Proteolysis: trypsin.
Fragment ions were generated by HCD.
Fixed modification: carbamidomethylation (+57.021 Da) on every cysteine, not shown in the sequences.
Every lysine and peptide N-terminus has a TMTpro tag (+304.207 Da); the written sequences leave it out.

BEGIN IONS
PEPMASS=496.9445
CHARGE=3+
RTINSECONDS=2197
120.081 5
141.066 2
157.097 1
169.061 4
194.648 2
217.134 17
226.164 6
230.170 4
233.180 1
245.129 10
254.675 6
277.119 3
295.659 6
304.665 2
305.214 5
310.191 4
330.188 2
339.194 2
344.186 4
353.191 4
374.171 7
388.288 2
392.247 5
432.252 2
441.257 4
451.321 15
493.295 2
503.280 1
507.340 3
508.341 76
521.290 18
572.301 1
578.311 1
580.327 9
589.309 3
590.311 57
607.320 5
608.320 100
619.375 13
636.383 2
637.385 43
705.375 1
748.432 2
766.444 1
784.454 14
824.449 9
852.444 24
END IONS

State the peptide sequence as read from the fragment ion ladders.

The uncharged mass of the precursor at m/z 496.9445 (3+) is 1487.812 Da.

Reading from the C-terminal end, the y series starts at water plus a proton (19.018):
y1 451.321: +432.303 = K(+304.21)
y2 508.341: +57.020 = G
y3 637.385: +129.044 = E
y4 784.454: +147.069 = F
Beyond the last y ion, up to the whole peptide (MH+): 704.36 = residues left unassigned

b ladder, read from the N-terminal end, beginning with a proton (1.007):
b1 392.247: +391.240 = S with the terminal +304.21
b2 521.290: +129.043 = E
b3 608.320: +87.030 = S
b4 705.375: +97.055 = P
b5 852.444: +147.069 = F
Spacing between the final b ion and MH+ minus water: 618.36 = maybe K(+304.21) + W; order not shown

The match is SESPFEGK (calculated mass 1487.812 Da).

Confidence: 99%
Fragment annotation: 608.320 b3; 508.341 y2; 590.311 b3-18; 637.385 y3; 852.444 b5; 521.290 b2; 217.134 internal PF-28; 451.321 y1; 784.454 y4; 619.375 y3-18; 245.129 internal PF; 824.449 a5; 580.327 a3; 374.171 internal PFE; 254.675 y2^2; 226.164 y1^2; 120.081 immonium F; 305.214 cleaved tag; 392.247 b1; 441.257 y5^2; 310.191 y3-18^2; 277.119 internal FE; 493.295 a2; 432.252 y5-18^2; 705.375 b4; 503.280 b2-18; 766.444 y4-18